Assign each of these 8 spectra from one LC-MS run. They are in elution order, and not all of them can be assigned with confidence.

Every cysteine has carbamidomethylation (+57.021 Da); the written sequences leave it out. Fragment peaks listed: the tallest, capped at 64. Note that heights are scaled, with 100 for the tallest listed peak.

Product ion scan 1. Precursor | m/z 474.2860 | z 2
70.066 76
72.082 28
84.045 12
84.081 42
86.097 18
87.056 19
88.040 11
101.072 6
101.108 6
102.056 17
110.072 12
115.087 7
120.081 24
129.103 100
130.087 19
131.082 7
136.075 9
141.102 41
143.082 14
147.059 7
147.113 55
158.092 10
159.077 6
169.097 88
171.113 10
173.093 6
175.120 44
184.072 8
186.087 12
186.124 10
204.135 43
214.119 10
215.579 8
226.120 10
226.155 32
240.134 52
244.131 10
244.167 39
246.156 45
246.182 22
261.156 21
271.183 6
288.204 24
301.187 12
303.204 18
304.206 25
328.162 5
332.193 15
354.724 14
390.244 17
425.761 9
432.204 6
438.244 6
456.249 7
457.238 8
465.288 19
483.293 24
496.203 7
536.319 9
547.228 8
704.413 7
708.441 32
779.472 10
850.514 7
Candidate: unassigned

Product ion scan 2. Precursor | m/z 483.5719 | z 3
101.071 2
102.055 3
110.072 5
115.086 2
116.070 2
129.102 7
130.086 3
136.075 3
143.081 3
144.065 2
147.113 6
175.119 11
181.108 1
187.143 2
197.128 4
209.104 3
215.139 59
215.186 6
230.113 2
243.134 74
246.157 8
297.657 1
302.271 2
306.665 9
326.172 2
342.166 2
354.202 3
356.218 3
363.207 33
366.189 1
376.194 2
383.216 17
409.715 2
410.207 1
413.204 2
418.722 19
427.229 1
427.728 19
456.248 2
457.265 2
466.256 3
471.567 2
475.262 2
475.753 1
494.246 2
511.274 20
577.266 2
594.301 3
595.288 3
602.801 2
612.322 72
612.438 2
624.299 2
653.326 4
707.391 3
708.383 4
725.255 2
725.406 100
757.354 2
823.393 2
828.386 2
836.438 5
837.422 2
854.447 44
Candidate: [+42.0106]-TTQNKEKDWEK [probable, 90%]
Elemental formula: C62H97N17O23 | Organism: Ectocarpus siliculosus
Labelled peaks:
101.071 2 imm Q
102.055 3 imm E
110.072 5 ?
115.086 2 ?
116.070 2 a1
129.102 7 y1-18
130.086 3 y1-17
136.075 3 ?
143.081 3 ?
144.065 2 b1
147.113 6 y1
175.119 11 ?
181.108 1 ?
187.143 2 ?
197.128 4 ?
209.104 3 ?
215.139 59 ?
215.186 6 ?
230.113 2 ?
243.134 74 ?
246.157 8 ?
297.657 1 ?
302.271 2 ?
306.665 9 ?
326.172 2 ?
342.166 2 ?
354.202 3 ?
356.218 3 ?
363.207 33 ?
366.189 1 ?
376.194 2 ?
383.216 17 ?
409.715 2 ?
410.207 1 ?
413.204 2 ?
418.722 19 ?
427.229 1 ?
427.728 19 b7-18^2+
456.248 2 ?
457.265 2 ?
466.256 3 ?
471.567 2 ?
475.262 2 ?
475.753 1 ?
494.246 2 b8^2+
511.274 20 ?
577.266 2 y4
594.301 3 ?
595.288 3 ?
602.801 2 y9^2+
612.322 72 ?
612.438 2 ?
624.299 2 ?
653.326 4 y10^2+
707.391 3 ?
708.383 4 ?
725.255 2 ?
725.406 100 ?
757.354 2 ?
823.393 2 ?
828.386 2 ?
836.438 5 ?
837.422 2 ?
854.447 44 b7-18
Apparently also in the isolation window: IEITQHAR [z=2] - 175.119 y1, 243.134 b2, 246.157 y2, 356.218 b3, 383.216 y3, 457.265 b4, 511.274 y4, 612.322 y5, 725.406 y6

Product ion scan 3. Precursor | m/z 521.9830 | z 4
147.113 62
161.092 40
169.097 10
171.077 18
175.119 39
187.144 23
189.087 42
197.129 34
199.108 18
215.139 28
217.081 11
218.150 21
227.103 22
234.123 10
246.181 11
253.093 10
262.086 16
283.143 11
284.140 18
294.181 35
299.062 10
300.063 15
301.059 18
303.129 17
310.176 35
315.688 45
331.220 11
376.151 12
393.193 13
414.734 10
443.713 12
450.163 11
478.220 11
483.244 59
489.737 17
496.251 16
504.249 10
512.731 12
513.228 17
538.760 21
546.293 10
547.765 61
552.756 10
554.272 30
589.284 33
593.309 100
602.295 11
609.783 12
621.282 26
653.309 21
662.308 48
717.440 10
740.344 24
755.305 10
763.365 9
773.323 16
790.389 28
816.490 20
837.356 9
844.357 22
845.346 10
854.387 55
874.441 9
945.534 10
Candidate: NFHDTTGAM[+15.9949]EGYDAVERR [probable, 90%]
Elemental formula: C86H129N27O32S | Organism: Ectocarpus siliculosus
Labelled peaks:
147.113 62 ?
161.092 40 ?
169.097 10 ?
171.077 18 ?
175.119 39 y1
187.144 23 ?
189.087 42 ?
197.129 34 ?
199.108 18 ?
215.139 28 ?
217.081 11 ?
218.150 21 ?
227.103 22 ?
234.123 10 a2
246.181 11 ?
253.093 10 ?
262.086 16 ?
283.143 11 ?
284.140 18 ?
294.181 35 ?
299.062 10 ?
300.063 15 ?
301.059 18 ?
303.129 17 ?
310.176 35 ?
315.688 45 y5^2+
331.220 11 y2
376.151 12 ?
393.193 13 ?
414.734 10 ?
443.713 12 ?
450.163 11 ?
478.220 11 ?
483.244 59 y8^2+
489.737 17 ?
496.251 16 ?
504.249 10 ?
512.731 12 ?
513.228 17 ?
538.760 21 y9-18^2+
546.293 10 ?
547.765 61 y9^2+
552.756 10 ?
554.272 30 ?
589.284 33 y10-64^2+
593.309 100 ?
602.295 11 ?
609.783 12 ?
621.282 26 y10^2+
653.309 21 ?
662.308 48 ?
717.440 10 ?
740.344 24 ?
755.305 10 b7-18
763.365 9 ?
773.323 16 b7
790.389 28 ?
816.490 20 ?
837.356 9 ?
844.357 22 b8
845.346 10 ?
854.387 55 ?
874.441 9 ?
945.534 10 ?
Apparently also in the isolation window: STNM[+15.9949]PWYK [z=2] - 147.113 y1, 189.087 b2, 303.129 b3, 310.176 y2, 450.163 b4, 593.309 y4, 740.344 y5, 854.387 y6

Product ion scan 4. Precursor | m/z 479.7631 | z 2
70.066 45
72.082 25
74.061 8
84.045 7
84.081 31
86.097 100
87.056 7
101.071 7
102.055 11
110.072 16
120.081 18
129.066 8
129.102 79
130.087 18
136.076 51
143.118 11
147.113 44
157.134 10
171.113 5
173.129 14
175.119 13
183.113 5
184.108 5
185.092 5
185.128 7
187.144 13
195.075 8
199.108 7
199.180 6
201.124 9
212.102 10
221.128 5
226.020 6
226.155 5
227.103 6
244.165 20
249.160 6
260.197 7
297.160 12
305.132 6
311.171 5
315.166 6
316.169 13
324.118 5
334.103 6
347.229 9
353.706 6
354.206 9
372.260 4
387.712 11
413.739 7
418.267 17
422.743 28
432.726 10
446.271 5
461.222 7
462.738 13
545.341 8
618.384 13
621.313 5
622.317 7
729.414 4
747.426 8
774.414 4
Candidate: NPESLASIK [confident, 99%]
Elemental formula: C41H71N11O15 | Organism: Ectocarpus siliculosus
Labelled peaks:
70.066 45 imm P
72.082 25 ?
74.061 8 ?
84.045 7 imm E-18
84.081 31 imm K-17
86.097 100 imm L/I
87.056 7 a1
101.071 7 ?
102.055 11 imm E
110.072 16 ?
120.081 18 ?
129.066 8 ?
129.102 79 y1-18
130.087 18 y1-17
136.076 51 ?
143.118 11 ?
147.113 44 y1
157.134 10 ?
171.113 5 ?
173.129 14 ?
175.119 13 ?
183.113 5 ?
184.108 5 a2
185.092 5 ?
185.128 7 ?
187.144 13 ?
195.075 8 b2-17
199.108 7 ?
199.180 6 ?
201.124 9 y4-17^2+
212.102 10 b2
221.128 5 ?
226.020 6 ?
226.155 5 ?
227.103 6 ?
244.165 20 ?
249.160 6 ?
260.197 7 y2
297.160 12 ?
305.132 6 ?
311.171 5 ?
315.166 6 ?
316.169 13 ?
324.118 5 b3-17
334.103 6 ?
347.229 9 y3
353.706 6 ?
354.206 9 ?
372.260 4 ?
387.712 11 ?
413.739 7 y8-18^2+
418.267 17 y4
422.743 28 y8^2+
432.726 10 ?
446.271 5 ?
461.222 7 ?
462.738 13 ?
545.341 8 ?
618.384 13 y6
621.313 5 ?
622.317 7 ?
729.414 4 y7-18
747.426 8 y7
774.414 4 ?

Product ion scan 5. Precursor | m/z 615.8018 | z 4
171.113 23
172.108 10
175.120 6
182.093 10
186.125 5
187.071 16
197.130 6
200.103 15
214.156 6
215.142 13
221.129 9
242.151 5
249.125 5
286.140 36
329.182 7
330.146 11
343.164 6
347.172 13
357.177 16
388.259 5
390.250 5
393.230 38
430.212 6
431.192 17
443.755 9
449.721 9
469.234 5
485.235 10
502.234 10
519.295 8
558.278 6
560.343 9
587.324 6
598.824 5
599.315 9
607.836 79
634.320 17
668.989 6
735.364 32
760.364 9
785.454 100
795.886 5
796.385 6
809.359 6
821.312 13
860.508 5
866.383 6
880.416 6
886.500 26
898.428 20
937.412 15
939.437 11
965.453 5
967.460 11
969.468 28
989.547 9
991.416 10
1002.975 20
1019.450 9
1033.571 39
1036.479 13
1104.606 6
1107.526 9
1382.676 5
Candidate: GIDAVAGTNAAHGEAGVAYTDESRK [confident, 99%]
Elemental formula: C102H162N32O39 | Organism: Ectocarpus siliculosus
Labelled peaks:
171.113 23 b2
172.108 10 ?
175.120 6 ?
182.093 10 ?
186.125 5 ?
187.071 16 ?
197.130 6 ?
200.103 15 ?
214.156 6 ?
215.142 13 ?
221.129 9 ?
242.151 5 internal AVA
249.125 5 ?
286.140 36 b3
329.182 7 a4
330.146 11 ?
343.164 6 ?
347.172 13 ?
357.177 16 b4
388.259 5 ?
390.250 5 y3
393.230 38 ?
430.212 6 ?
431.192 17 ?
443.755 9 ?
449.721 9 y7^2+
469.234 5 ?
485.235 10 y8^2+
502.234 10 ?
519.295 8 y4
558.278 6 ?
560.343 9 ?
587.324 6 ?
598.824 5 ?
599.315 9 ?
607.836 79 ?
634.320 17 y5
668.989 6 y20^3+
735.364 32 y6
760.364 9 y14^2+
785.454 100 ?
795.886 5 y15^2+
796.385 6 y15^2+ iso1
809.359 6 ?
821.312 13 ?
860.508 5 ?
866.383 6 ?
880.416 6 y7-18
886.500 26 ?
898.428 20 y7
937.412 15 ?
939.437 11 ?
965.453 5 ?
967.460 11 y19^2+
969.468 28 y8
989.547 9 ?
991.416 10 ?
1002.975 20 y20^2+
1019.450 9 ?
1033.571 39 ?
1036.479 13 ?
1104.606 6 ?
1107.526 9 y10-18
1382.676 5 y13

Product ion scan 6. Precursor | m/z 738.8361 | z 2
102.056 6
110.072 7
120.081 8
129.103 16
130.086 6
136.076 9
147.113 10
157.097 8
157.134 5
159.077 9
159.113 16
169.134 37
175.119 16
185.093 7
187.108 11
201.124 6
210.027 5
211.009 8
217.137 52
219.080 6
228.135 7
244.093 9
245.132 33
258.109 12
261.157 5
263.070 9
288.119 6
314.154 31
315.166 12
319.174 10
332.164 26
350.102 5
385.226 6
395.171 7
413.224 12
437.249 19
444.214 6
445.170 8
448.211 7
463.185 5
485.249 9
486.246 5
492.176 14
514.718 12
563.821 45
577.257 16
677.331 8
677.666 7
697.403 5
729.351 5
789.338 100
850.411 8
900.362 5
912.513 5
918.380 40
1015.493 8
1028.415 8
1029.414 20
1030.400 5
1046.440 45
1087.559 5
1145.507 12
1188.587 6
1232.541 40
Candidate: LMSVQEPDEEGSR [confident, 99%]
Elemental formula: C59H97N17O25S | Organism: Ectocarpus siliculosus
Labelled peaks:
102.056 6 imm E
110.072 7 ?
120.081 8 ?
129.103 16 ?
130.086 6 ?
136.076 9 ?
147.113 10 ?
157.097 8 ?
157.134 5 ?
159.077 9 ?
159.113 16 internal SV-28
169.134 37 ?
175.119 16 y1
185.093 7 ?
187.108 11 internal SV
201.124 6 ?
210.027 5 ?
211.009 8 ?
217.137 52 a2
219.080 6 internal MS
228.135 7 internal VQ
244.093 9 ?
245.132 33 b2
258.109 12 internal QE
261.157 5 ?
263.070 9 ?
288.119 6 ?
314.154 31 b3-18
315.166 12 internal SVQ
319.174 10 y3
332.164 26 b3
350.102 5 ?
385.226 6 ?
395.171 7 y7^2+
413.224 12 b4-18
437.249 19 ?
444.214 6 ?
445.170 8 ?
448.211 7 y4
463.185 5 ?
485.249 9 ?
486.246 5 ?
492.176 14 ?
514.718 12 y9-18^2+
563.821 45 ?
577.257 16 y5
677.331 8 ?
677.666 7 ?
697.403 5 ?
729.351 5 ?
789.338 100 y7
850.411 8 ?
900.362 5 y8-18
912.513 5 ?
918.380 40 y8
1015.493 8 ?
1028.415 8 ?
1029.414 20 y9-17
1030.400 5 ?
1046.440 45 y9
1087.559 5 ?
1145.507 12 y10
1188.587 6 ?
1232.541 40 y11

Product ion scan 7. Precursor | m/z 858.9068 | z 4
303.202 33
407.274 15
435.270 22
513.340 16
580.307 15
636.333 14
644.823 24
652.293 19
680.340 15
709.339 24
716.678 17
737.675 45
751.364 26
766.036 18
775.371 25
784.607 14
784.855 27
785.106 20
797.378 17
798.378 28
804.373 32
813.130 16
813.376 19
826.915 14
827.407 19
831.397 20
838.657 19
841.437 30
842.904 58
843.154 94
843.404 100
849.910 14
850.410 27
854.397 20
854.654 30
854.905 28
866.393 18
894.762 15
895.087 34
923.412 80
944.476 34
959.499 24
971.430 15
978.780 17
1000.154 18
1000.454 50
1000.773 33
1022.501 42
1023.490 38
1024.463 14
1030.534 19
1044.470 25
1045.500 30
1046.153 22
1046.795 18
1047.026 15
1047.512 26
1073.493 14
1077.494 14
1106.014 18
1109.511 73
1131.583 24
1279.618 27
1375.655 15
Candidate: ALLHSSHLYHEATHNM[+15.9949]ASHGISVGDVSM[+15.9949]DVGK [probable, 90%]
Elemental formula: C145H226N44O49S2 | Organism: Ectocarpus siliculosus
Labelled peaks:
303.202 33 y3
407.274 15 a4
435.270 22 b4
513.340 16 ?
580.307 15 b10^2+
636.333 14 ?
644.823 24 b11^2+
652.293 19 y6
680.340 15 b12^2+
709.339 24 ?
716.678 17 ?
737.675 45 b20^3+
751.364 26 y7
766.036 18 ?
775.371 25 b21^3+
784.607 14 y29^4+
784.855 27 y29^4+ iso1
785.106 20 y29^4+ iso2
797.378 17 ?
798.378 28 ?
804.373 32 b22^3+
813.130 16 ?
813.376 19 ?
826.915 14 ?
827.407 19 ?
831.397 20 ?
838.657 19 ?
841.437 30 ?
842.904 58 precursor-64^4+
843.154 94 precursor-64^4+ iso1
843.404 100 precursor-64^4+ iso2
849.910 14 ?
850.410 27 ?
854.397 20 precursor-18^4+
854.654 30 precursor-17^4+
854.905 28 precursor-17^4+ iso1
866.393 18 y8
894.762 15 b25^3+
895.087 34 ?
923.412 80 y9
944.476 34 ?
959.499 24 ?
971.430 15 ?
978.780 17 ?
1000.154 18 ?
1000.454 50 b18-17^2+
1000.773 33 ?
1022.501 42 ?
1023.490 38 ?
1024.463 14 ?
1030.534 19 ?
1044.470 25 ?
1045.500 30 ?
1046.153 22 ?
1046.795 18 ?
1047.026 15 ?
1047.512 26 ?
1073.493 14 ?
1077.494 14 b19^2+
1106.014 18 b20^2+
1109.511 73 y11
1131.583 24 ?
1279.618 27 y13
1375.655 15 ?

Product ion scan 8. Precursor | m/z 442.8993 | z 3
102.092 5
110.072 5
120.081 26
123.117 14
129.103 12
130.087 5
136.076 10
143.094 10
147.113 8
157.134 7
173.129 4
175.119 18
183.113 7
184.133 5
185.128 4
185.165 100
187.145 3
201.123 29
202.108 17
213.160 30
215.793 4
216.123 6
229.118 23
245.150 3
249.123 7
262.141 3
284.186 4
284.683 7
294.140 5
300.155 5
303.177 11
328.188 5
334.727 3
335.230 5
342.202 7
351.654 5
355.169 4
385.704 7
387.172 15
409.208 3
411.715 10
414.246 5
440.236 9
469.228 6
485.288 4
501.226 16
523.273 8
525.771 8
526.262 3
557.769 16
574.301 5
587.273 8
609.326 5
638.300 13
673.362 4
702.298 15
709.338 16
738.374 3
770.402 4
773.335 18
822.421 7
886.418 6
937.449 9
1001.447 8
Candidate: LVLDLADM[+15.9949]HQR [confident, 99%]
Elemental formula: C56H95N17O18S | Organism: Ectocarpus siliculosus
Labelled peaks:
102.092 5 ?
110.072 5 imm H
120.081 26 ?
123.117 14 ?
129.103 12 ?
130.087 5 ?
136.076 10 ?
143.094 10 ?
147.113 8 ?
157.134 7 internal LA-28
173.129 4 ?
175.119 18 y1
183.113 7 ?
184.133 5 ?
185.128 4 internal LA
185.165 100 a2
187.145 3 ?
201.123 29 internal LD-28
202.108 17 ?
213.160 30 b2
215.793 4 ?
216.123 6 ?
229.118 23 internal LD
245.150 3 ?
249.123 7 ?
262.141 3 y4-64^2+
284.186 4 ?
284.683 7 ?
294.140 5 y4^2+
300.155 5 internal DLA
303.177 11 y2
328.188 5 internal VLD
334.727 3 ?
335.230 5 ?
342.202 7 internal LDL
351.654 5 y5^2+
355.169 4 y6-64^2+
385.704 7 ?
387.172 15 y6^2+
409.208 3 ?
411.715 10 ?
414.246 5 ?
440.236 9 y3
469.228 6 y8-64^2+
485.288 4 ?
501.226 16 y8^2+
523.273 8 y4-64
525.771 8 y9-64^2+
526.262 3 ?
557.769 16 y9^2+
574.301 5 ?
587.273 8 y4
609.326 5 ?
638.300 13 y5-64
673.362 4 ?
702.298 15 y5
709.338 16 y6-64
738.374 3 ?
770.402 4 ?
773.335 18 y6
822.421 7 y7-64
886.418 6 y7
937.449 9 y8-64
1001.447 8 y8

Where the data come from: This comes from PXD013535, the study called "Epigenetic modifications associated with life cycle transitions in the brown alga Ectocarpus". Species of origin: Ectocarpus siliculosus. Histones acid-extracted from isolated nuclei, TCA-precipitated, separated on 14% SDS-PAGE; bands excised and digested with trypsin/LysC (or chymotrypsin, ArgC, elastase); nanoLC-MS/MS on Q Exactive HF-X or TripleTOF 6600, Mascot search. Protease used: trypsin. Instrument: Q Exactive HF-X (fragmentation by HCD).